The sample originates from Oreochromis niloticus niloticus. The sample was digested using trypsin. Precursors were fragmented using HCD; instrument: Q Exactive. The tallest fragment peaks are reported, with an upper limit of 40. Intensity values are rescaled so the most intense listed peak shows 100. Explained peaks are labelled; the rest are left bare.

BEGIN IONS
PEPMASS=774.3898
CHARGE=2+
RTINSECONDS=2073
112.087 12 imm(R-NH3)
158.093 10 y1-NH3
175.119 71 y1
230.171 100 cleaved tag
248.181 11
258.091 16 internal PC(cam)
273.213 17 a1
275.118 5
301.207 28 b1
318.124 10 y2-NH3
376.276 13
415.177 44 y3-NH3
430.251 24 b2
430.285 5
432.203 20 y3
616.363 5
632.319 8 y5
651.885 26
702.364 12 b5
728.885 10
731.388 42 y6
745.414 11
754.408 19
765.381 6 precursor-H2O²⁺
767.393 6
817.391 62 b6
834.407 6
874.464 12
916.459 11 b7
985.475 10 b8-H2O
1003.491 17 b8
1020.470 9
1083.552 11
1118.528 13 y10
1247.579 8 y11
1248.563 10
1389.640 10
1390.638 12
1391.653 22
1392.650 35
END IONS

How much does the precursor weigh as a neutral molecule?
Result 1546.765 Da; calc: (m/z − 1.00728) × 2.

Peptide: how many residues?
Peptide length = 12 residues.

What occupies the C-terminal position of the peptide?
Arginine, written R.

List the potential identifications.
1. (tmt)-AESGQDVSLPC(cam)R (prob. 99%)

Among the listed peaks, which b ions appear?
b1, b2, b5, b6, b7 and b8.

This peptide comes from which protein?
Ig-like domain-containing protein (A0A669BHA4), residues 30 to 41.

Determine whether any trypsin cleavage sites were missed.
There are none.

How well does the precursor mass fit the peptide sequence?
Theory gives m/z 774.3879; the error is then +2.5 ppm.